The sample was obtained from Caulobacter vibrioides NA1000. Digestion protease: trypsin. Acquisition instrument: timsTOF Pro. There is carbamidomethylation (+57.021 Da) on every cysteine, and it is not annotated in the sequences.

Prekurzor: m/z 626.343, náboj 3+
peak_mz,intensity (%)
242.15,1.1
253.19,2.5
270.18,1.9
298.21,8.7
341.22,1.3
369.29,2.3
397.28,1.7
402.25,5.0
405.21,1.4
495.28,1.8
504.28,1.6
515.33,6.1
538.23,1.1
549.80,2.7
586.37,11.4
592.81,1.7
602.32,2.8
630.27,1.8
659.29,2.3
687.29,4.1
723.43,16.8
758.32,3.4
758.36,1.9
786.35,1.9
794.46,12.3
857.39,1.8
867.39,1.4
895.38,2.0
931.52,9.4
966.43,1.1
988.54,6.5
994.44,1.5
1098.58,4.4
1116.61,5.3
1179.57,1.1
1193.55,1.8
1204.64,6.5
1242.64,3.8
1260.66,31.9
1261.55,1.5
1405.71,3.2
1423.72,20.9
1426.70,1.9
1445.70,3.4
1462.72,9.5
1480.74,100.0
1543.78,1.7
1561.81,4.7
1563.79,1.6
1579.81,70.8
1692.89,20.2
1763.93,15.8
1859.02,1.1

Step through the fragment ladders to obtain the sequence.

Precursor (3+) at m/z 626.343: neutral mass 1876.007 Da.

y series from the C-terminal end, starting value H2O + H+ (19.018):
y? 402.25: +383.23 = residues left unassigned
y? 515.33: +113.08 = L/I
y? 586.37: +71.04 = A
y? 723.43: +137.06 = H
y? 794.46: +71.03 = A
y? 931.52: +137.06 = H
y? 988.54: +57.02 = G
y? 1116.61: +128.07 = Q
y? 1260.66: +144.05 = a gap that fits G + S (order open)
y? 1423.72: +163.06 = Y
y? 1480.74: +57.02 = G
y? 1579.81: +99.07 = V
y? 1692.89: +113.08 = L/I
y? 1763.93: +71.04 = A
Mass difference, last y ion to MH+: 113.08 = L/I

b ladder as read from the N-terminus, with a proton (1.007) as the base:
b? 298.21: +297.20 = residues left unassigned
b? 397.28: +99.07 = V

Putting the steps together: LALVGY[144.05 Da]QGHAHAL[383.23 Da]. This is not a full sequence. L = Leu or Ile.

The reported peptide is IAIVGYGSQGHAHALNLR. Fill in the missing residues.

Gap 144.05 -> GS (144.053)
Gap 383.23 -> NLR (383.228)
The peptide's calculated mass is 1876.007 Da.

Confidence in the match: 99%
Annotated peaks: y14 = 1480.74 | y15 = 1579.81 | y12 = 1260.66 | y13 = 1423.72 | y16 = 1692.89 | y6 = 723.43 | y17 = 1763.93 | y7 = 794.46 | y5 = 586.37 | y14-H2O = 1462.72 | y8 = 931.52 | b3 = 298.21 | y9 = 988.54 | y4 = 515.33 | y10 = 1116.61 | y3 = 402.25 | y15-H2O = 1561.81 | y12-H2O = 1242.64 | y13-H2O = 1405.71 | y11^2 = 602.32 | a4 = 369.29 | internal IVG = 270.18 | b4 = 397.28 | internal LNL = 341.22